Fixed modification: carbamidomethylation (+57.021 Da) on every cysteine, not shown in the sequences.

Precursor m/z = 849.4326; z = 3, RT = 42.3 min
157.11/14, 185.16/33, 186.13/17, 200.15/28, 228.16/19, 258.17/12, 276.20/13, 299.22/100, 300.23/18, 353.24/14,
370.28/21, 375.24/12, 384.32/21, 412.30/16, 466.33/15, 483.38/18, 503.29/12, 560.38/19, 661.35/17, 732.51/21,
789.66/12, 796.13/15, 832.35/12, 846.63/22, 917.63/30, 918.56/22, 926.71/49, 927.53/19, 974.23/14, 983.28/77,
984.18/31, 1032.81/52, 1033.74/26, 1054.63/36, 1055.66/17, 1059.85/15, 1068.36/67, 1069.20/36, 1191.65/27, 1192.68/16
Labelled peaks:
y2 +EK: 276.20
y3 +V: 375.24
y4 +Q: 503.29
y5 +G: 560.38
y6 +T: 661.35
y7 +A: 732.51
y9 +NA: 917.63
y10 +H: 1054.63
y11 +H: 1191.65
y15++: 789.66
y16++ +N: 846.63
y17++ +C: 926.71
y18++ +L: 983.28
y19++ +V: 1032.81
y20++ +A: 1068.36
b2 +LA: 185.16
b3 +N: 299.22
b4 +I: 412.30
b5 +A: 483.38
y2-H2O: 258.17
y18-H2O++: 974.23
b5-NH3: 466.33
a2: 157.11
a4: 384.32
y9 isotope: 918.56
y10 isotope: 1055.66
y11 isotope: 1192.68
Candidate: LANIAVLCNDASLHHNAATGQVEK
Estimated probability: 0.99
Could also be: none close
PTMs: only the fixed ones; Molecular formula: C107H176N34O36S; Theoretical neutral mass: 2545.2707 Da; Error: +2.1 ppm; Order not fixed by the main ion series: L1-A2, D10-L13, N16-A17, E23-K24

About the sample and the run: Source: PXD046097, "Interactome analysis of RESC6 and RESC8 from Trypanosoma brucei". Species sampled: Trypanosoma brucei. Enzyme used for proteolysis: trypsin. Mass spectrometer: Orbitrap Fusion Lumos. Fragmentation method: HCD. Low-resolution MS/MS; allow 0.5 m/z on fragment masses.